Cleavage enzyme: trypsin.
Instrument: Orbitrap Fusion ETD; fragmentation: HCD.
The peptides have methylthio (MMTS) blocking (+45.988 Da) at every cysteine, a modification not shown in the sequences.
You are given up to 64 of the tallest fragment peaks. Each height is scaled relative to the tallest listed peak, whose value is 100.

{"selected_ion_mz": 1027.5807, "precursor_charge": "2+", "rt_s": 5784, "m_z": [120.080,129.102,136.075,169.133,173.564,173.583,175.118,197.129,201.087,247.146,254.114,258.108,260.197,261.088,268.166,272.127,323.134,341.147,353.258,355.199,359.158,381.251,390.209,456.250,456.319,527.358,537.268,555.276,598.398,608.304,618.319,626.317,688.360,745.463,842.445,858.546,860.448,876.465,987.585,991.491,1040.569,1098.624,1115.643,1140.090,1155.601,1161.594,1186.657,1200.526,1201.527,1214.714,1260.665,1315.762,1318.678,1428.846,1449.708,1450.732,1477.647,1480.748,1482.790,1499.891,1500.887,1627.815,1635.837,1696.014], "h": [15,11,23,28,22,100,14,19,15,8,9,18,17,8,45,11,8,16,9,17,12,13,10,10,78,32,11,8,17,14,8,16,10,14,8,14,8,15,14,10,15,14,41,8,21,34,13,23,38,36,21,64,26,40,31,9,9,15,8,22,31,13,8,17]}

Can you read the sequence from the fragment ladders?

The precursor at m/z 1027.5807 with charge 2+ has a neutral mass of 2053.147 Da.

y ions in order from the C-terminus, measured from water plus a proton (19.018):
y2 260.197: +241.179 = perhaps K + L/I (order unknown)
y4 456.319: +196.122 = perhaps P + V (order unknown)
y5 527.358: +71.039 = A
y6 598.398: +71.040 = A
y7 745.463: +147.065 = F
y8 858.546: +113.083 = L/I
y9 987.585: +129.039 = E
y10 1115.643: +128.058 = Q
y11 1214.714: +99.071 = V
y12 1315.762: +101.048 = T
y13 1428.846: +113.084 = L/I
y14 1499.891: +71.045 = A
y16 1696.014: +196.123 = perhaps P + V (order unknown)
Difference between MH+ and the last y ion: 358.14 = residues left unassigned

Starting from a proton (1.007), the b series reads from the N-terminus:
b2 201.087: +200.080 = perhaps A + E (order unknown)
b3 272.127: +71.040 = A
b4 359.158: +87.031 = S
b6 555.276: +196.118 = perhaps P + V (order unknown)
b7 626.317: +71.041 = A

These singly charged ions give only part of the sequence: [gap 200.080]AS[gap 196.118]ALTVQELFAA[gap 196.122][gap 241.179]. L = Leu or Ile.

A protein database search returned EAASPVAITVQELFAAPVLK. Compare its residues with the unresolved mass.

200.080 Da is EA, whose residues add up to 200.080.
196.118 Da is PV, whose residues add up to 196.121.
196.122 Da is PV, whose residues add up to 196.121.
241.179 Da is LK, whose residues add up to 241.179.
The peptide's calculated mass is 2053.146 Da.

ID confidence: 0.99
Peak identities: 456.32 -> y4 | 1315.76 -> y12 | 268.17 -> PVA internal | 1115.64 -> y10 | 1428.85 -> y13 | 1214.71 -> y11 | 527.36 -> y5 | 1500.89 -> y14 M+1 | 169.13 -> PV-CO internal | 1499.89 -> y14 | 197.13 -> PV internal | 258.11 -> QE internal | 260.20 -> y2 | 355.20 -> ASPV internal | 1696.01 -> y16 | 598.40 -> y6 | 626.32 -> b7 | 341.15 -> b4-H2O | 120.08 -> immonium F | 201.09 -> b2 | 987.59 -> y9 | 858.55 -> y8 | 1098.62 -> y10-NH3 | 745.46 -> y7 | 608.30 -> b7-H2O | 381.25 -> PVAI internal | 359.16 -> b4 | 272.13 -> b3 | 537.27 -> b6-H2O | 129.10 -> y1-H2O | 254.11 -> b3-H2O | 555.28 -> b6
Likely interfering peptide: APMEFGYVGIDSILEQMR (2+, m/z 1028.49): 175.12 -> y1 | 876.47 -> y7 | 991.49 -> y8 | 1161.59 -> y10 | 1260.67 -> y11 | 1480.75 -> y13 | 1627.82 -> y14